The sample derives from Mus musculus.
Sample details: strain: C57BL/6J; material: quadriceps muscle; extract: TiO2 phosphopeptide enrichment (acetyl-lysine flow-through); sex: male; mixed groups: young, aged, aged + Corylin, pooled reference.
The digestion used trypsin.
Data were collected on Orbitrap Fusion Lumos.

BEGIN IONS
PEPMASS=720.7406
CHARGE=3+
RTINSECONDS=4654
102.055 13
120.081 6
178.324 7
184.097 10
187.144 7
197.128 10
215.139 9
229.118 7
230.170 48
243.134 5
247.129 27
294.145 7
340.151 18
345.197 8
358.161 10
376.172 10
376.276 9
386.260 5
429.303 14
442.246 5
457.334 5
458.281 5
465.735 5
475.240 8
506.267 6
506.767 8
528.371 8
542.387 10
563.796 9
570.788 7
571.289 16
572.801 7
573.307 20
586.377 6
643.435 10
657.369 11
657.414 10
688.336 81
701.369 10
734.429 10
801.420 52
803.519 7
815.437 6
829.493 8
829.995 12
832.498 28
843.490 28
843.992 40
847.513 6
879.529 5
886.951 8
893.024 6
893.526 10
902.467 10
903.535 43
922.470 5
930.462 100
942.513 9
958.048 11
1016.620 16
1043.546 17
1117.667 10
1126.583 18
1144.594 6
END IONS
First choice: [TMT6plex]-DIDDLELTLAK[Succinyl]VEK[TMT6plex]
How sure: 90%
Close rivals: none
PTMs: a TMT 6/10/11-plex tag on the N-terminus, succinylation on K11 and a TMT 6/10/11-plex tag on K14 | Backbone bonds with an ion: 11 of 13 | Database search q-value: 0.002 | Precursor neutral mass: 2159.200 Da
Assigned peaks: immonium E = 102.055; internal LT-28 = 187.144; internal LT-18 = 197.128; internal LT = 215.139; internal ID = 229.118; cleaved tag = 230.170; internal LE = 243.134; internal DLE-18 = 340.151; b1 = 345.197; internal DLE = 358.161; y1 = 376.276; b2 = 458.281; b3 = 573.307; y3-18 = 586.377; b4 = 688.336; b5 = 801.420; y4 = 832.498; a6 = 902.467; y5 = 903.535; b6 = 930.462; y6 = 1016.620; b7 = 1043.546; y7 = 1117.667; b8-18 = 1126.583; b8 = 1144.594